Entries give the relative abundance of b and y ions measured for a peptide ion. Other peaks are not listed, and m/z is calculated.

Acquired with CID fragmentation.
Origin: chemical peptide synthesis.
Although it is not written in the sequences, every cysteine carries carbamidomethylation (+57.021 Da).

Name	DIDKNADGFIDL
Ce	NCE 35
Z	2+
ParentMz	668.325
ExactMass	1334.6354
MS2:
229.118,18 <b2>
247.129,31 <y2>
344.145,2 <b3>
360.213,25 <y3>
472.240,5 <b4>
488.722,15 <b9++>
507.281,6 <y4>
545.264,22 <b10++>
554.269,4 <y10++>
564.303,13 <y5>
586.283,3 <b5>
602.778,80 <b11++>
610.812,1 <y11++>
657.320,16 <b6>
679.330,6 <y6>
750.367,4 <y7>
772.347,24 <b7>
829.369,12 <b8>
864.410,9 <y8>
976.437,100 <b9>
992.505,5 <y9>
1089.521,96 <b10>
1107.532,23 <y10>
1204.548,12 <b11>

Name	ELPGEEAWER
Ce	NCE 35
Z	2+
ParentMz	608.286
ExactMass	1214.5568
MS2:
243.134,2 <b2>
304.162,2 <y2>
487.222,100 <y8++>
490.241,3 <y3>
561.278,3 <y4>
690.321,4 <y5>
876.385,1 <y7>
973.437,8 <y8>

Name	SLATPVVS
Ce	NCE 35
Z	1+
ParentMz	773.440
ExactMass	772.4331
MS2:
373.208,5 <b4>
401.239,85 <y4>
470.261,5 <b5>
502.287,13 <y5>
569.329,31 <b6>
573.324,7 <y6>
668.398,100 <b7>